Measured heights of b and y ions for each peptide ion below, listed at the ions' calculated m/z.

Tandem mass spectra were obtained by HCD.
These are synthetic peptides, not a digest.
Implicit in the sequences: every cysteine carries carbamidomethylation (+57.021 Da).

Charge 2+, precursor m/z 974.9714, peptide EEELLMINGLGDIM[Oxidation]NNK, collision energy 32
BEGIN PEAKS
147.113 ... 17 y1
259.092 ... 47 b2
375.199 ... 17 y3
388.135 ... 100 b3
501.219 ... 39 b4
522.234 ... 52 y4
614.303 ... 40 b5
635.318 ... 44 y5
745.344 ... 33 b6
807.367 ... 61 y7
920.451 ... 12 y8
977.472 ... 52 y9
1091.515 ... 83 y10
1204.599 ... 57 y11
1335.640 ... 45 y12
1448.724 ... 14 y13
END PEAKS

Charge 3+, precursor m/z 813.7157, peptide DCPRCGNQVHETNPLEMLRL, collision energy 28
BEGIN PEAKS
276.065 ... 17 b2
288.203 ... 9 y2
436.257 ... 10 y7^2
494.690 ... 44 b8^2
532.328 ... 17 y4
544.224 ... 9 b9^2
612.753 ... 94 b10^2
661.370 ... 14 y5
676.853 ... 56 y11^2
677.275 ... 97 b11^2
726.387 ... 12 y12^2
727.799 ... 50 b12^2
774.454 ... 9 y6
784.820 ... 79 b13^2
860.314 ... 14 b7
871.507 ... 100 y7
889.888 ... 9 b15^2
985.550 ... 37 y8
988.372 ... 27 b8
1082.541 ... 18 y18^2
1086.598 ... 70 y9
1215.640 ... 38 y10
1352.699 ... 25 y11
END PEAKS

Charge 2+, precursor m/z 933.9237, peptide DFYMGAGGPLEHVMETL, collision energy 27
BEGIN PEAKS
132.102 ... 29 y1
233.150 ... 41 y2
263.103 ... 46 b2
426.166 ... 100 b3
614.228 ... 12 b5
685.265 ... 22 b6
721.344 ... 28 y14^2
729.360 ... 29 y6
802.876 ... 17 y15^2
1068.539 ... 28 y9
1125.561 ... 25 y10
1182.582 ... 66 y11
1310.641 ... 61 y13
END PEAKS

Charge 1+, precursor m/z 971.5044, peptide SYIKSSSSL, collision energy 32
BEGIN PEAKS
251.103 ... 100 b2
364.187 ... 33 b3
480.230 ... 8 y5
492.282 ... 16 b4
579.314 ... 49 b5
608.325 ... 84 y6
666.346 ... 22 b6
721.409 ... 20 y7
END PEAKS